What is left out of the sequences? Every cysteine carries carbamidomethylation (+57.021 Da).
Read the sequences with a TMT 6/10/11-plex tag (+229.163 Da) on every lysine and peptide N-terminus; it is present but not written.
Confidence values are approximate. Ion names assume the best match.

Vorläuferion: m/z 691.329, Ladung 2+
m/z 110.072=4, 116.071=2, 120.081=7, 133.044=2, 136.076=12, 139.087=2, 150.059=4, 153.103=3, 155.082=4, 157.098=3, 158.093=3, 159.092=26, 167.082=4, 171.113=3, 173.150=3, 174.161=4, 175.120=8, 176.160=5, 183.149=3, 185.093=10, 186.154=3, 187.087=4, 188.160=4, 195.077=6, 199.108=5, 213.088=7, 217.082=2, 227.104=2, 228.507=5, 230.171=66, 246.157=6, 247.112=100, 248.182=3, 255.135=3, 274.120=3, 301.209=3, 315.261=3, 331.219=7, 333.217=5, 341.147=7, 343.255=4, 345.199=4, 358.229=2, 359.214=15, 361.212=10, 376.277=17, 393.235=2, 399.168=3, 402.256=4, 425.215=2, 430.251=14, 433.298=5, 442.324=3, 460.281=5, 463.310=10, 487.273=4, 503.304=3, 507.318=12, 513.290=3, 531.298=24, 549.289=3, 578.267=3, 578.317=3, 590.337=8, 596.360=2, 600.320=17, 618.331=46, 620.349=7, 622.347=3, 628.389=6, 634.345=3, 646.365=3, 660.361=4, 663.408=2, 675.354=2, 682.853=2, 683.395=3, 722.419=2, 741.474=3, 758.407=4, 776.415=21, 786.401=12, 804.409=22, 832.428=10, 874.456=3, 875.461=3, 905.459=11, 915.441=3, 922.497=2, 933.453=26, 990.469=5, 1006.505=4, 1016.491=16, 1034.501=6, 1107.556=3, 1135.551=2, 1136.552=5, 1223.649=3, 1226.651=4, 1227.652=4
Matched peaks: 150.059 [y1 +M], 247.112 [y2 +P], 359.214 [b1 +E], 430.251 [b2 +A], 531.298 [b3 +T], 618.331 [b4 +S], 804.409 [b5 +W], 933.453 [b6 +E], 1034.501 [b7 +T], 1135.551 [b8 +T], 513.290 [b3-H2O], 600.320 [b4-H2O], 786.401 [b5-H2O], 915.441 [b6-H2O], 1016.491 [b7-H2O], 331.219 [a1], 402.256 [a2], 503.304 [a3], 590.337 [a4], 776.415 [a5], 905.459 [a6], 1006.505 [a7], 1107.556 [a8], 171.113 [internal-TP-CO], 199.108 [internal-TP], 274.120 [internal-SW], 159.092 [imm. W], 230.171 [intact tag]
Candidate sequences:
1. EATSWETTPM (0.99)
Calculated monoisotopic mass: 1380.6434 Da | From protein: Threonine--tRNA ligase, cytoplasmic (THS1, P04801) | Neutral mass: 1380.643 Da | Specificity: one end was not made by the enzyme

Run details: Taxonomy: Saccharomyces cerevisiae. The sample: strain: BY4743 (diploid); material: isolated nuclei. Proteins were proteolysed with trypsin. The spectra were recorded on Q Exactive.